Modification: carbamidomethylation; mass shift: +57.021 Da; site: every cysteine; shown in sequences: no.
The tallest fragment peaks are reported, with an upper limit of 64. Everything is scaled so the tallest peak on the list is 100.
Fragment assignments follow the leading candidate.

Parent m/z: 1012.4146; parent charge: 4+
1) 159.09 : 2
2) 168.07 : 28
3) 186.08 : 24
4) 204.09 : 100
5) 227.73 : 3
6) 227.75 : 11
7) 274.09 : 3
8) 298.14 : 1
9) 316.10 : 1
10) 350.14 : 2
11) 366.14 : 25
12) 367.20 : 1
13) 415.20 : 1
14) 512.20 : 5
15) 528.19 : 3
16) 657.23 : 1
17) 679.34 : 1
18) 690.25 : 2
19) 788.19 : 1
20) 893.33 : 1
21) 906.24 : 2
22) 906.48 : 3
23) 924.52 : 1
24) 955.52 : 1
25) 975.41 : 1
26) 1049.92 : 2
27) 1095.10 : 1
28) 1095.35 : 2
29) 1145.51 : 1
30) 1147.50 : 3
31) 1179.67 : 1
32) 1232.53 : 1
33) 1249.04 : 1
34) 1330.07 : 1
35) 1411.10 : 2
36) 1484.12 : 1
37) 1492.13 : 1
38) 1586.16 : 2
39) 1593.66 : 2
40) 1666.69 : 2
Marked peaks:
ion	m/z
y3 +GYK	367.20
y8	975.41
y10 +GL	1145.51
y11 +S	1232.53
b3 +LDW	415.20
oxonium HexNAc-2H2O	168.07
oxonium HexNAc-H2O	186.08
oxonium HexNAc	204.09
oxonium HexHexNAc	366.14
oxonium HexHexNAcFuc	512.20
oxonium Hex2HexNAc	528.19
Y1²⁺	1147.50
Y2²⁺	1249.04
Y3²⁺	1330.07
Y4²⁺	1411.10
Y5²⁺	1492.13
imm(W)	159.09
Proposed sequence: LDWLGNCSGLNDESYGYK plus an N-glycan near 1956 Da; its composition is open
Certainty: probable
Precursor neutral mass: 4045.629 Da

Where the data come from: Proteolytic enzyme: trypsin. The spectra were recorded with HCD fragmentation.